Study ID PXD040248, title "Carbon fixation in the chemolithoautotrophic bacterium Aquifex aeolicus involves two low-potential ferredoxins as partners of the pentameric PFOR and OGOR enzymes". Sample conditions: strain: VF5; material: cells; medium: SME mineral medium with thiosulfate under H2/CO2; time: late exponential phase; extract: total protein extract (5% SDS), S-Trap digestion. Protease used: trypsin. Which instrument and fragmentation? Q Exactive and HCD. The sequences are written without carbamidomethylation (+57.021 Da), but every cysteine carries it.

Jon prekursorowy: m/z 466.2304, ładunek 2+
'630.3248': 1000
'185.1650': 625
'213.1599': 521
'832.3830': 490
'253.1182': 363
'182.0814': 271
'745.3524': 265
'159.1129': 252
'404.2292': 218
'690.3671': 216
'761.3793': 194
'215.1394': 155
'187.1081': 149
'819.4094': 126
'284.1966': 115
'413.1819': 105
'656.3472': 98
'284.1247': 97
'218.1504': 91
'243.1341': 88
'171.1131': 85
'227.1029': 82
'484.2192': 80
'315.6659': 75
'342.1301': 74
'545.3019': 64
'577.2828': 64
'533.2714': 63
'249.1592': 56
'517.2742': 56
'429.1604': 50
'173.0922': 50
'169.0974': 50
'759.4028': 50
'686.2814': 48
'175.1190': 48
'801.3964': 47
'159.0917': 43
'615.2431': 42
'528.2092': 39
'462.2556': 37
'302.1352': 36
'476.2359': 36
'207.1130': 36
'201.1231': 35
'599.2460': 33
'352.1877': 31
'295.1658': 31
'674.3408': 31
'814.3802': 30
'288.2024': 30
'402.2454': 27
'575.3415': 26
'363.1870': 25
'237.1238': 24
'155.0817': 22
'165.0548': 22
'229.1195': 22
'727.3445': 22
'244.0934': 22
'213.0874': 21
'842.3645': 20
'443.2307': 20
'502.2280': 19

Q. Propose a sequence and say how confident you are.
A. VSDPEWAK - 99%

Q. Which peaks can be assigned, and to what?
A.
630.3248 y5
832.3830 y7
745.3524 y6
159.1129 a2
404.2292 y3
187.1081 b2
413.1819 internal-PEW
284.1247 b3-H2O
218.1504 y2
227.1029 internal-PE
484.2192 internal-PEWA
315.6659 y5 2+
342.1301 internal-DPE
533.2714 y4
429.1604 internal-SDPE
169.0974 b2-H2O
159.0917 Imm-W
528.2092 internal-DPEW
302.1352 b3
201.1231 y2-NH3
814.3802 y7-H2O
727.3445 y6-H2O
213.0874 internal-DP

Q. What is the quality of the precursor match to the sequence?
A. Since the calculated m/z is 466.2296, the error works out to +1.7 ppm.

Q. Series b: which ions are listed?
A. b2 and b3.